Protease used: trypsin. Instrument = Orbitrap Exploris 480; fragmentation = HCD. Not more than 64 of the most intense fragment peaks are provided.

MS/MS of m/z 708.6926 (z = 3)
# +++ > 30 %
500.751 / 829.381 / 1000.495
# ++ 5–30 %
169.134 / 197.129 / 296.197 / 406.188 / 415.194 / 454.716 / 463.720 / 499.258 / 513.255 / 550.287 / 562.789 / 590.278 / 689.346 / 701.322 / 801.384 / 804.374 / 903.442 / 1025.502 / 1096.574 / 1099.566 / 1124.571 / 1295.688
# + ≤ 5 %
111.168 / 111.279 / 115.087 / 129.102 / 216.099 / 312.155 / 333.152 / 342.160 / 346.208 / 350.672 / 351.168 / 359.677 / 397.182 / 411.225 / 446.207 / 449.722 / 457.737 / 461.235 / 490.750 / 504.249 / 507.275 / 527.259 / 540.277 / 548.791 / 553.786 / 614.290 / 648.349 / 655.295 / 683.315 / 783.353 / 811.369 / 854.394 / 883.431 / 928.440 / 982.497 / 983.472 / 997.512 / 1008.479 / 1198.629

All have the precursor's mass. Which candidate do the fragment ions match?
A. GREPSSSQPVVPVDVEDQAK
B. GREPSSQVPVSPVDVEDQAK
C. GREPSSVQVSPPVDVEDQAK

Which one? A, GREPSSSQPVVPVDVEDQAK. Matching the b and y ions to the spectrum gives 24 for A, 12 for B and 12 for C.

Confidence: 99%
Peak assignments: 1000.495 [y9], 829.381 [b8], 500.751 [y9^2], 169.134 [int(PV-CO)], 197.129 [int(PV)], 463.720 [b9^2], 1124.571 [b11], 1025.502 [b10], 1099.566 [y10], 804.374 [y7], 513.255 [b10^2], 415.194 [b8^2], 1295.688 [y12], 903.442 [y8], 296.197 [int(PVV)], 1096.574 [a11], 454.716 [b9-H2O^2], 550.287 [y10^2], 801.384 [a8], 562.789 [b11^2], 689.346 [y6], 701.322 [b7], 406.188 [b8-H2O^2], 590.278 [y5], 997.512 [a10], 504.249 [b10-H2O^2], 461.235 [y4], 614.290 [b6], 312.155 [int(PVD)], 655.295 [int(PVDVED)], 346.208 [y3], 683.315 [b7-H2O], 553.786 [b11-H2O^2], 648.349 [y12^2], 811.369 [b8-H2O], 342.160 [b7-H2O^2], 411.225 [int(VPVD)], 527.259 [b5], 983.472 [y9-NH3], 1008.479 [b10-NH3], 1198.629 [y11], 216.099 [int(SQ)], 129.102 [y1-H2O], 351.168 [b7^2]